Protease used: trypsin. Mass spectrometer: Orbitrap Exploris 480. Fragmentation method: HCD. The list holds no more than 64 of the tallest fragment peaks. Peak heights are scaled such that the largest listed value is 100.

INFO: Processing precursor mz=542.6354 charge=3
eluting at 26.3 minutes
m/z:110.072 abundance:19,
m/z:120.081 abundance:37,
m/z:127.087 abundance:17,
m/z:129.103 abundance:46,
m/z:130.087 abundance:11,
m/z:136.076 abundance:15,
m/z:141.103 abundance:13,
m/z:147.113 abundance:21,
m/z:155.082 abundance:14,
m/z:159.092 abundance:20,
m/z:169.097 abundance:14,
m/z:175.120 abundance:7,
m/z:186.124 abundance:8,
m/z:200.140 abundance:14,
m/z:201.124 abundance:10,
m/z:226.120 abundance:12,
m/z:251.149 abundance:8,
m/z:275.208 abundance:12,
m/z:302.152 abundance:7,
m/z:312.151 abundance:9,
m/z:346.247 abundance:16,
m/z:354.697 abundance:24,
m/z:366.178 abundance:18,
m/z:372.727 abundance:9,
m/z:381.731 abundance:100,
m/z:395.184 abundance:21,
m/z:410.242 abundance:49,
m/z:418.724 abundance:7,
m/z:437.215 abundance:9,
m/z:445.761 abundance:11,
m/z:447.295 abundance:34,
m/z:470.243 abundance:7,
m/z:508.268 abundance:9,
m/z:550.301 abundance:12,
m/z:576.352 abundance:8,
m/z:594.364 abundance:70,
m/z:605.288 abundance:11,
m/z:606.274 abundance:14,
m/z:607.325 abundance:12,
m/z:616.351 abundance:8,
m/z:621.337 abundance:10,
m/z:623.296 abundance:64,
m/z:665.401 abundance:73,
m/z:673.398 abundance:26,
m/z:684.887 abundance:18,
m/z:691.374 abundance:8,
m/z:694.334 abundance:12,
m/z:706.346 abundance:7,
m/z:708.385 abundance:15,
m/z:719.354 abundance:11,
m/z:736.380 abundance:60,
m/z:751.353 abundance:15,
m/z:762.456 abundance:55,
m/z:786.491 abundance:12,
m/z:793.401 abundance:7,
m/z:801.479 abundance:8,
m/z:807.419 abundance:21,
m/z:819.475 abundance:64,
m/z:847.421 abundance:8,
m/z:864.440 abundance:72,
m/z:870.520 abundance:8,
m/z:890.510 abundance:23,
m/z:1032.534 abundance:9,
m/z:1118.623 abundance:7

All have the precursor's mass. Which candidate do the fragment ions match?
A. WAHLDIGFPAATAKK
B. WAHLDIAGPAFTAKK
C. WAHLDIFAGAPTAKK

Candidate B: WAHLDIAGPAFTAKK. b and y ions with a match: 15 for A, 22 for B and 14 for C.

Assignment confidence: 99%
Peak assignments:
* 147.11 = y1
* 275.21 = y2
* 346.25 = y3
* 447.30 = y4
* 594.36 = y5
* 665.40 = y6
* 762.46 = y7
* 381.73 = y7 2+
* 819.48 = y8
* 410.24 = y8 2+
* 890.51 = y9
* 445.76 = y9 2+
* 1118.62 = y11
* 684.89 = y13 2+
* 395.18 = b3
* 508.27 = b4
* 623.30 = b5
* 312.15 = b5 2+
* 736.38 = b6
* 807.42 = b7
* 864.44 = b8
* 1032.53 = b10
* 129.10 = y1-H2O
* 130.09 = y1-NH3
* 576.35 = y5-H2O
* 372.73 = y7-H2O 2+
* 605.29 = b5-H2O
* 708.39 = a6
* 127.09 = int(GP-CO)
* 141.10 = int(PA-CO)
* 155.08 = int(GP)
* 169.10 = int(PA)
* 200.14 = int(AK)
* 226.12 = int(AGP)
* 251.15 = int(HL)
* 366.18 = int(HLD)
* 437.22 = int(AHLD)
* 616.35 = int(PAFTAK)
* 110.07 = H immonium
* 120.08 = F immonium
* 159.09 = W immonium